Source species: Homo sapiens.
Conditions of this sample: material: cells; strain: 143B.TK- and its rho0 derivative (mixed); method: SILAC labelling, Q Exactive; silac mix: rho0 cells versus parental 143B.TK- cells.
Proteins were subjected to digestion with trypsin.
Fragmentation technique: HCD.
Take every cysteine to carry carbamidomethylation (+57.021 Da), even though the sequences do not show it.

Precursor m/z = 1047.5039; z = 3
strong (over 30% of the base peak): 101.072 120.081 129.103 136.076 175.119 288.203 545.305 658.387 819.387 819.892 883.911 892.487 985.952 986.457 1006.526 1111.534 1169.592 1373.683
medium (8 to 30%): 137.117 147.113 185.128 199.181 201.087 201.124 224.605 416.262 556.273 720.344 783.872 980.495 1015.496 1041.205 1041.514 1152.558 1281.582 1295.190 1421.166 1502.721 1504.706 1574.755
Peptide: GNKPDFHLAMPTEQAEGFYNSFLEQLR with an M+1 precursor (prob. 0.90)
Formula: C141H207N37O43S
Calculated mass: 3138.4869 Da
Bonds covered: 13 of 26
Protein: D-aminoacyl-tRNA deacylase 1 (DTD1, Q8TEA8)
Location: 88-114
Measured neutral mass: 3139.490 Da (M+1 peak)
Order not fixed by the main ion series: G1-A9, P11-Q14, G17-F18, S21-F22
Peak assignments:
101.07,immonium Q
120.08,immonium F
136.08,immonium Y
175.12,y1
185.13,LA internal
201.09,AE internal
288.20,y2
416.26,y3
545.31,y4
556.27,b10++
658.39,y5
783.87,b14++
819.39,b15++
819.89,b15++ M+1
883.91,b16++
892.49,y7
980.50,b9
985.95,b18++
986.46,b18++ M+1
1006.53,y8
1111.53,b10
1152.56,y9-NH3
1169.59,y9
1373.68,y11
1502.72,y12